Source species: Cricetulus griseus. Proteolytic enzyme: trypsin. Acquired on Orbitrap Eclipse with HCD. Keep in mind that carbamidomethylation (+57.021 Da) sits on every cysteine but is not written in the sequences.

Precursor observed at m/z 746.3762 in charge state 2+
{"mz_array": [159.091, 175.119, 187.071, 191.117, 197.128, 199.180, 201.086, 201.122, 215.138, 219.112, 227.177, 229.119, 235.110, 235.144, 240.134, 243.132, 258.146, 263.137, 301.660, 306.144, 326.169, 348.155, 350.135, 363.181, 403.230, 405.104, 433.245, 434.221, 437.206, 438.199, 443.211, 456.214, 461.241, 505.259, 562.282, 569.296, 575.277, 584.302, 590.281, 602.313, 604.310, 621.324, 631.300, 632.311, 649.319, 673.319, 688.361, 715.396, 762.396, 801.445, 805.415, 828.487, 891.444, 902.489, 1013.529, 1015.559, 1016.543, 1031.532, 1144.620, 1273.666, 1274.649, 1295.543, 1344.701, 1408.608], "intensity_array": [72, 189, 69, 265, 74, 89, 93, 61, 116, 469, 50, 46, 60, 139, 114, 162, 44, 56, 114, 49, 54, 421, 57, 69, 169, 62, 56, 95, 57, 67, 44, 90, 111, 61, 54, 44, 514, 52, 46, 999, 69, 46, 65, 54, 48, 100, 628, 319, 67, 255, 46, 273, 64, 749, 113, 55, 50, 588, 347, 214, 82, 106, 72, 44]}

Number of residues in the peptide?
A total of 13 residues.

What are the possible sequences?
FAELETILGDIDR
Reliability: 90%
Runners-up: none close

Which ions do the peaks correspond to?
{"175.119": "y1", "191.117": "a2", "197.128": "internal TI-H2O", "199.180": "internal IL-CO", "201.086": "internal AE", "201.122": "internal DI-CO", "215.138": "internal TI", "219.112": "b2", "227.177": "internal IL", "229.119": "internal DI", "243.132": "internal EL", "348.155": "b3", "403.230": "y3", "433.245": "a4", "443.211": "internal AELE", "461.241": "b4", "562.282": "a5", "575.277": "y5", "590.281": "b5", "673.319": "b6-H2O", "688.361": "y6", "801.445": "y7", "902.489": "y8", "1013.529": "y9-H2O", "1031.532": "y9", "1144.620": "y10", "1273.666": "y11", "1344.701": "y12"}

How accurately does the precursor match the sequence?
Calculated m/z 746.3881 implies an error of -16.0 ppm.

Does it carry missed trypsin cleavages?
It has none.